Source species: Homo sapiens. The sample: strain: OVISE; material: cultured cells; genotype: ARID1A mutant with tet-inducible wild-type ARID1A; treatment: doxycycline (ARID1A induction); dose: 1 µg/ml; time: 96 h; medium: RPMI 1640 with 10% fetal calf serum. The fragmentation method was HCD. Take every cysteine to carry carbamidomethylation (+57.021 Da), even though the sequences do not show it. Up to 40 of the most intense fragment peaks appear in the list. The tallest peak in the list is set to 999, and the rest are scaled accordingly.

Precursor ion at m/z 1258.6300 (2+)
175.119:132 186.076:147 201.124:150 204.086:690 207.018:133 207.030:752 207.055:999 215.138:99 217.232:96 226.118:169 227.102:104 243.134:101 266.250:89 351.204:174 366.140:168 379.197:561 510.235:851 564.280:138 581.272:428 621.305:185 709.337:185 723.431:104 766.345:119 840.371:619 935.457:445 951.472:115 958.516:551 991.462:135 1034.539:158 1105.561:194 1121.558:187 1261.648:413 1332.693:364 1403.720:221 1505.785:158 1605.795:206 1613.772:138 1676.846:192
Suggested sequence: (pyro)-QPGLMAQMATTAAGVAVGSAVGHTLGH
Certainty: 99%
Formula: C107H174N32O34S2
Explained intensity: 49%
Bond coverage: 14 of 26
Organism: Homo sapiens
Residues the ladder does not order: Q1-L4, G14-V15, G18-V21, H23-H27
What each peak is:
215.138	TL internal
379.197	b4
510.235	b5
564.280	y5
581.272	b6
621.305	y6
709.337	b7
840.371	b8
935.457	y10
1034.539	y11
1105.561	y12
1261.648	y14
1332.693	y15
1403.720	y16
1605.795	y18
1676.846	y19